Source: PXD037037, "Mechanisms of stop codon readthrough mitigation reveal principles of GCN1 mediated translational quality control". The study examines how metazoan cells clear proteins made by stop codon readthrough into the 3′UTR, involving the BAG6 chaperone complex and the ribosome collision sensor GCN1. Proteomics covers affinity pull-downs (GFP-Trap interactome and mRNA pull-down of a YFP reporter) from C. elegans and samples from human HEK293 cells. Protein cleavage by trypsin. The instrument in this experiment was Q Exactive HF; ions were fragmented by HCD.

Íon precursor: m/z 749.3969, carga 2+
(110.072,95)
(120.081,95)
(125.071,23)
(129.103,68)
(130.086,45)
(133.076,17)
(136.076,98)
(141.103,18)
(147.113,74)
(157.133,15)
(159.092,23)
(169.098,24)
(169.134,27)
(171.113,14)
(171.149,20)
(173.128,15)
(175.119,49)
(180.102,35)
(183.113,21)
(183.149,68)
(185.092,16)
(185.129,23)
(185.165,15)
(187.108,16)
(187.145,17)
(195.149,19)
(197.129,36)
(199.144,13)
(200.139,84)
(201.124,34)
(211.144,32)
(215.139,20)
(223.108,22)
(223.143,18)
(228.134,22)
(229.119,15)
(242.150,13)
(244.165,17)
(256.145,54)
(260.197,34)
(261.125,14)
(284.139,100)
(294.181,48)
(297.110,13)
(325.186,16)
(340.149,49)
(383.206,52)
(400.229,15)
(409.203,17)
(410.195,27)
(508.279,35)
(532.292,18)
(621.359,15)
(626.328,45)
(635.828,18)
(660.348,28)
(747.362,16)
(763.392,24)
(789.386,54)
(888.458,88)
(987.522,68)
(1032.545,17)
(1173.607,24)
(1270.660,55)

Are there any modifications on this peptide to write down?
Modifications to report: none.

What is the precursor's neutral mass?
1496.779 Da, i.e. (m/z − 1.00728) × 2.

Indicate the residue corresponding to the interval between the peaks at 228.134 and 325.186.
Between the peaks lies a gap of 97.052, matching proline (P), for which the residue mass is 97.053.

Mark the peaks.
159.09	immonium W
175.12	y_1
200.14	a_2
228.13	b_2
325.19	b_3
383.21	internal PWV
532.29	y_5
635.83	y_11++
660.35	y_6
789.39	y_7
888.46	y_8
987.52	y_9
1173.61	y_10
1270.66	y_11

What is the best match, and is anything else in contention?
1) NLPWVVEQATNAR [99%]

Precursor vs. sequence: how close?
theoretical_mz=749.3941; error=+3.8 ppm.

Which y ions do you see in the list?
y1, y5, y6, y7, y8, y9, y10 and y11.

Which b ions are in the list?
b2 and b3.